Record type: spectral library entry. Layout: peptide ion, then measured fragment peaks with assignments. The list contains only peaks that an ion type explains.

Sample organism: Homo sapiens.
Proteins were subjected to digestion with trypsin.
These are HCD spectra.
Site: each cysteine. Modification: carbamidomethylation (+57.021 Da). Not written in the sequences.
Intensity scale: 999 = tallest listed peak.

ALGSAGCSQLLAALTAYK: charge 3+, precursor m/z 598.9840
129.102	176	y1-H2O
130.086	107	y1-NH3
136.075	172	Y immonium
147.113	155	y1
157.134	565	a2
185.128	256	b2
187.143	113	LT-CO internal
215.138	110	LT internal
310.175	171	y2
357.213	143	AALT internal
482.259	198	y4
595.349	191	y5
666.378	646	y6
737.418	999	y7
814.348	188	b9-H2O
832.353	247	b9
850.499	546	y8
963.581	193	y9
Match probability: 99%